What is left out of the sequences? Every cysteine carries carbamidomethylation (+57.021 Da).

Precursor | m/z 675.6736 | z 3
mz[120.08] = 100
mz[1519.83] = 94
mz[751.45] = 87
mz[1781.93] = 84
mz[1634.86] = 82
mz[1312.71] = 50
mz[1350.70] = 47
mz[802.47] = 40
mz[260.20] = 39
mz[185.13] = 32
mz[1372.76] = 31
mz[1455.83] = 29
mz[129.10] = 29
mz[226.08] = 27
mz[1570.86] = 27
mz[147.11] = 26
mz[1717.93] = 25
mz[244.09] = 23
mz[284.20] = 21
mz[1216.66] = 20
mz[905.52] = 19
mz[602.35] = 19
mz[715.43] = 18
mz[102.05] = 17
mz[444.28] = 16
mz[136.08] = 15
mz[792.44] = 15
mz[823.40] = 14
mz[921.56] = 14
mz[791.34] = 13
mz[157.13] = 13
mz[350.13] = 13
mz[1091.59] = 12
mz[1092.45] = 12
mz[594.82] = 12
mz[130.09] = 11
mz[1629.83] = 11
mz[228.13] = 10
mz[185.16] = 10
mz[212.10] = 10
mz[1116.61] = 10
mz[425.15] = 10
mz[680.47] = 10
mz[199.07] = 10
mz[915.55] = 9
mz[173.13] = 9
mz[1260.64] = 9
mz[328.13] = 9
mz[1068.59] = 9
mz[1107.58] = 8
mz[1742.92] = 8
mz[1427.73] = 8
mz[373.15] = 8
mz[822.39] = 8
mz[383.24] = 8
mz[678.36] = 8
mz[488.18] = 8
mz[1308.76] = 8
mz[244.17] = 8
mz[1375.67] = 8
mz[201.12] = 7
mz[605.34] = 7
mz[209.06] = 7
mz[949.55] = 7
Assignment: ENFDFRPGM[Oxidation]ISINLDLK
Probability: 0.99
Mods: oxidation on M9
Formula: C90H141N23O28S
Calculated mass: 2024.0037 Da
Mass error: -2.3 ppm
Observed mass: 2023.999 Da
Fragment annotation: 147.11 y1+, 260.20 y2+, 602.35 y5+, 715.43 y6+, 802.47 y7+, 915.55 y8+, 1216.66 y11+, 1372.76 y12+, 1519.83 y13+, 1634.86 y14+, 1781.93 y15+, 244.09 b2+, 129.10 y1-H2O+, 130.09 y1-NH3+, 1308.76 y12-CH4SO+, 1455.83 y13-CH4SO+, 1570.86 y14-CH4SO+, 1717.93 y15-CH4SO+, 226.08 b2-H2O+, 373.15 b3-H2O+, 488.18 b4-H2O+, 791.34 b6-H2O+, 1092.45 b9-H2O+, 102.05 a1+, 173.13 int(IS-CO), 201.12 int(IS), 228.13 int(IN), 120.08 immonium F

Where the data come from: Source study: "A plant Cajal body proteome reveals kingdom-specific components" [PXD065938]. Biological source: Nicotiana benthamiana. The enzyme used for digestion was trypsin. Peaks come from MaxQuant's processed lists, in which most multiply charged fragments are given as 1+.